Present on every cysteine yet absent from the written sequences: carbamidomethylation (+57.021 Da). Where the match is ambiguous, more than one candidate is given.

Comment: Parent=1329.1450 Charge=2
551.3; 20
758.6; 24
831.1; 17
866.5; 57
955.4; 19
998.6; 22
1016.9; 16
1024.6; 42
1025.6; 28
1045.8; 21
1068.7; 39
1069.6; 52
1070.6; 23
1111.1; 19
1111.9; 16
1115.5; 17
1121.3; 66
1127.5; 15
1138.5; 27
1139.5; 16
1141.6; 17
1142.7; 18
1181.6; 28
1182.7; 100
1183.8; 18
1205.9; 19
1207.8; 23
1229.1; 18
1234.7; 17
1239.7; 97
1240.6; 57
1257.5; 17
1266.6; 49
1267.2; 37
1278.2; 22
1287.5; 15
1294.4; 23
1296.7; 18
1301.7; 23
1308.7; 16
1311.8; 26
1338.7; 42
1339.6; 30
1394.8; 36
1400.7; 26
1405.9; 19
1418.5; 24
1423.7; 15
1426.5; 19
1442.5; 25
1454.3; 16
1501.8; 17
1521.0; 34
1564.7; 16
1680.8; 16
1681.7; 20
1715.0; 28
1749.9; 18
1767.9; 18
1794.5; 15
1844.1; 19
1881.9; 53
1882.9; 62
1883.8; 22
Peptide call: SLDIFTVGGSGDGLVTNSAWETFQR 0.90
Modifications: none
Chemical formula: C117H177N31O40
Precursor mass error: -0.6 ppm
Explained intensity: 38%
Cleavages seen: 10 of 24
Stretches of unproven order: S1-L2, D3-V7, G11-L14, S18-A19, W20-E21, T22-R25
Peaks accounted for:
551.3; 20 y4
758.6; 24 b7-H2O
831.1; 17 ?
866.5; 57 y6
955.4; 19 ?
998.6; 22 ?
1016.9; 16 ?
1024.6; 42 y8
1025.6; 28 y8 iso1
1045.8; 21 ?
1068.7; 39 ?
1069.6; 52 ?
1070.6; 23 ?
1111.1; 19 ?
1111.9; 16 ?
1115.5; 17 ?
1121.3; 66 ?
1127.5; 15 ?
1138.5; 27 y9
1139.5; 16 y9 iso1
1141.6; 17 ?
1142.7; 18 ?
1181.6; 28 ?
1182.7; 100 ?
1183.8; 18 ?
1205.9; 19 ?
1207.8; 23 ?
1229.1; 18 y23 2+
1234.7; 17 ?
1239.7; 97 y10
1240.6; 57 y10 iso1
1257.5; 17 ?
1266.6; 49 ?
1267.2; 37 ?
1278.2; 22 ?
1287.5; 15 ?
1294.4; 23 ?
1296.7; 18 ?
1301.7; 23 b14-H2O
1308.7; 16 ?
1311.8; 26 ?
1338.7; 42 y11
1339.6; 30 y11 iso1
1394.8; 36 ?
1400.7; 26 b15-H2O
1405.9; 19 ?
1418.5; 24 ?
1423.7; 15 ?
1426.5; 19 ?
1442.5; 25 ?
1454.3; 16 ?
1501.8; 17 b16-H2O
1521.0; 34 ?
1564.7; 16 ?
1680.8; 16 y15
1681.7; 20 y15 iso1
1715.0; 28 ?
1749.9; 18 ?
1767.9; 18 y16
1794.5; 15 ?
1844.1; 19 ?
1881.9; 53 y18
1882.9; 62 y18 iso1
1883.8; 22 ?

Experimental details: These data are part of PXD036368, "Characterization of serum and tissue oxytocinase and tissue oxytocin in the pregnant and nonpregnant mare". The sample was prepared from Equus caballus. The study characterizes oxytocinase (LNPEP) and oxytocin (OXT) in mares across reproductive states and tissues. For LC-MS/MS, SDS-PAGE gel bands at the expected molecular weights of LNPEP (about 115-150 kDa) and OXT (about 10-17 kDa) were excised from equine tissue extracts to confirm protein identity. Digestion enzyme: trypsin. Instrument used: Orbitrap Fusion. Expect fragment mass errors of up to 0.5 m/z.